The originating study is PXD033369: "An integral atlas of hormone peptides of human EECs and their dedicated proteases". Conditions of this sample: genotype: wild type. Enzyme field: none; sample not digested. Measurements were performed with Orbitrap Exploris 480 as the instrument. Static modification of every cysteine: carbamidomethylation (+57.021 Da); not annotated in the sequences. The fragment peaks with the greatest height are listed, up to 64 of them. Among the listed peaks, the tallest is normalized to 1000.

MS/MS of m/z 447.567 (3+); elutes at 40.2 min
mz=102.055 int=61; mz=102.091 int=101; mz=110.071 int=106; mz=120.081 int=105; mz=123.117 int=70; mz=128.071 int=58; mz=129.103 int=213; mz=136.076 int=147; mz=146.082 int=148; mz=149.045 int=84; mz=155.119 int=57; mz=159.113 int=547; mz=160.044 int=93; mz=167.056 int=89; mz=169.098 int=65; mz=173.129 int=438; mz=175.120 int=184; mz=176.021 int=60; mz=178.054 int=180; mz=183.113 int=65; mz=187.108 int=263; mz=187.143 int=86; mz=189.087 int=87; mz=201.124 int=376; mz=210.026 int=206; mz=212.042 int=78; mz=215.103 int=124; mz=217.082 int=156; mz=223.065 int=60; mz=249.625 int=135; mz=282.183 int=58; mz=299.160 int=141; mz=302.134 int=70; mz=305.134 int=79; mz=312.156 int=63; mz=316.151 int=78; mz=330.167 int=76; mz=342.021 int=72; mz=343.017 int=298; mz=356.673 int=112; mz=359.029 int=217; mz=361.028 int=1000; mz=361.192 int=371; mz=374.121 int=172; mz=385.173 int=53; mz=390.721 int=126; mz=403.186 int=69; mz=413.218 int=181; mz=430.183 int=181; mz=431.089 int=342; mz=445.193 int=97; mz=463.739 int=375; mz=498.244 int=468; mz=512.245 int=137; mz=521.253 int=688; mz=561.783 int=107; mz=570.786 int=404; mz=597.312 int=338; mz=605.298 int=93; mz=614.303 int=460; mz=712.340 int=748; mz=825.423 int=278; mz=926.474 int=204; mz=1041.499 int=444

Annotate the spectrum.
110.071 (imm(H)); 159.113 (int(SV-CO)); 169.098 (int(SV-H2O)); 173.129 (a2); 175.120 (y1); 183.113 (b2-H2O); 187.108 (int(SV)); 189.087 (int(DT-CO)); 201.124 (b2); 215.103 (int(VD)); 217.082 (int(DT)); 249.625 (y4++); 282.183 (b3-H2O); 299.160 (y5++); 302.134 (int(SVD)); 312.156 (int(DTL-H2O)); 316.151 (int(VDT)); 330.167 (int(DTL)); 356.673 (y6++); 403.186 (int(SVDT)); 413.218 (y7++); 445.193 (int(DTLD)); 463.739 (y8++); 498.244 (y4); 512.245 (y9-H2O++); 521.253 (y9++); 561.783 (y10-H2O++); 570.786 (y10++); 597.312 (y5); 605.298 (y11-H2O++); 614.303 (y11++); 712.340 (y6); 825.423 (y7); 926.474 (y8); 1041.499 (y9)

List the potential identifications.
1) LSVDTLDVHADR (99%)